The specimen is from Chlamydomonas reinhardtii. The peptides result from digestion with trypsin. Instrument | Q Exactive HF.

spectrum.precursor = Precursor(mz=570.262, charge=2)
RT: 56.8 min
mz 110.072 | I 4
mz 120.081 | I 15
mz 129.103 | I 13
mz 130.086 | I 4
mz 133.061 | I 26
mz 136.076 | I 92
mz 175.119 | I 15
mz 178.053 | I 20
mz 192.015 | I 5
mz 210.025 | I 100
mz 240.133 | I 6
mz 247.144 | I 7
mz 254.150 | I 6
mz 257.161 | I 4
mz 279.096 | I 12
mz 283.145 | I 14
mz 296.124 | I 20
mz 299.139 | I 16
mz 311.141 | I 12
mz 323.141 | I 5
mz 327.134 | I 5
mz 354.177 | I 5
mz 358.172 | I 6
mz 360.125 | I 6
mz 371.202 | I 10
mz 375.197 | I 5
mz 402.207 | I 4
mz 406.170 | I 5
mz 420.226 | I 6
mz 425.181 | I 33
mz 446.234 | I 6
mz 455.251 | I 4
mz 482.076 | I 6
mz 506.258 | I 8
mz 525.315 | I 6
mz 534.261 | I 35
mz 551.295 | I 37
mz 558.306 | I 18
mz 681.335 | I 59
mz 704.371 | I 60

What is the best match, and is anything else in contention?
* KQNYFYYN, very strong, 99%

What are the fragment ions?
136.076: immonium Y | 681.335: b5 | 534.261: b4 | 425.181: NYF internal | 133.061: y1 | 296.124: y2 | 120.081: immonium F | 279.096: y2-NH3 | 371.202: b3 | 240.133: b2-NH3 | 406.170: QNY internal | 354.177: b3-NH3 | 257.161: b2

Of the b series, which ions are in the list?
b2, b3, b4 and b5.

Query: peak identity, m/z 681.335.
The signal at m/z 681.335 corresponds to b5, namely the first 5 residues (KQNYF), charge 1+.

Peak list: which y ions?
y1 and y2.

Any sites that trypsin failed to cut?
n = 1; after K1.